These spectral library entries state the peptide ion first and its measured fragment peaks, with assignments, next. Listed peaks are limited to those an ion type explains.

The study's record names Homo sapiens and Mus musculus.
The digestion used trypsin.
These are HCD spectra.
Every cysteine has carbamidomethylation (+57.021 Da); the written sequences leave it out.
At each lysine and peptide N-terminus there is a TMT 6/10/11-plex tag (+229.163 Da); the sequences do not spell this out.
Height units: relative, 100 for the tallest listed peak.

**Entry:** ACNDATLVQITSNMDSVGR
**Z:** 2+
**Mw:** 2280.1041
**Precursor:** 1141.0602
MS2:
175.1191;22% <y1>
230.1694;88% <whole tag>
273.2123;23% <a1>
301.2057;20% <b1>
331.2122;10% <y3>
418.2409;100% <y4>
461.2358;16% <b2>
547.2792;11% <a3>
575.2811;13% <b3>
664.3191;15% <y6>
690.3052;82% <b4>
761.3382;34% <b5>
844.3717;15% <b6-H2O>
862.3837;55% <b6>
957.4591;13% <b7-H2O>
975.4791;35% <b7>
1074.5338;26% <b8>
1132.5369;21% <p-NH3 2+>
1202.5999;25% <b9>
1306.6365;15% <y12>
1419.7332;14% <y13>
1520.7899;23% <y14>
1591.7994;32% <y15>
Match probability: 0.99

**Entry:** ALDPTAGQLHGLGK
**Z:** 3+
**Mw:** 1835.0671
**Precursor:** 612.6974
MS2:
110.0709;39% <imm. H>
186.0871;5% <int GQ>
195.0872;10% <int HG>
223.1550;4% <int LH-CO>
230.1698;36% <whole tag>
251.1499;5% <int LH>
257.1242;5% <int AGQ>
273.2123;6% <a1>
301.2071;12% <b1>
308.1714;5% <int LHG>
370.7343;29% <y5 2+>
376.2757;20% <y1>
414.2914;10% <b2>
433.2972;43% <y2>
529.3181;86% <b3>
546.3814;23% <y3>
603.4026;100% <y4>
654.3851;8% <y11 2+>
709.4068;10% <b5-H2O>
727.4183;15% <b5>
740.4608;35% <y5>
798.4549;9% <b6>
853.5421;5% <y6>
855.4769;16% <b7>
955.5364;6% <a8>
983.5337;26% <b8>
1096.6184;11% <b9>
Match probability: 0.99

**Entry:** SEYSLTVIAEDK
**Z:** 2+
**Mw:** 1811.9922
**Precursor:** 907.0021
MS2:
230.1699;100% <whole tag>
289.2071;10% <a1>
317.2022;20% <b1>
376.2758;90% <y1>
418.2496;17% <a2>
446.2450;47% <b2>
491.3029;22% <y2>
581.3148;14% <a3>
609.3085;27% <b3>
620.3451;20% <y3>
668.3494;8% <a4>
691.3840;41% <y4>
696.3400;45% <b4>
781.4271;10% <a5>
791.4146;10% <b5-H2O>
804.4650;32% <y5>
809.4243;32% <b5>
882.4777;7% <a6>
892.4603;20% <b6-H2O>
898.0005;11% <p-H2O 2+>
903.5312;13% <y6>
910.4706;46% <b6>
991.5305;26% <b7-H2O>
1004.5815;20% <y7>
1009.5405;33% <b7>
1117.6636;10% <y8>
1122.6239;26% <b8>
1193.6619;13% <b9>
1204.6960;12% <y9>
1322.7104;8% <b10>
1367.7675;8% <y10>
1437.7213;16% <b11>
Match probability: 0.99

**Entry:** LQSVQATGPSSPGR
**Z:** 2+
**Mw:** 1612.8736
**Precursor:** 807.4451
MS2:
175.1182;23% <y1>
230.1694;100% <whole tag>
312.1659;32% <y3-NH3>
315.2589;29% <a1>
329.1924;25% <y3>
343.2536;45% <b1>
416.2201;7% <y4>
443.3193;11% <a2>
471.3108;26% <b2>
530.3470;7% <a3>
558.3430;28% <b3>
600.3045;8% <y6>
629.4180;8% <a4>
657.4160;13% <b4>
758.3770;11% <y8>
785.4620;24% <b5>
798.4418;7% <p-H2O 2+>
798.9296;19% <p-NH3 2+>
829.4131;14% <y9>
856.5049;18% <b6>
1014.5806;10% <b8>
1056.5402;10% <y11>
1143.5748;22% <y12>
1254.6007;7% <y13-NH3>
1271.6376;26% <y13>
Match probability: 0.99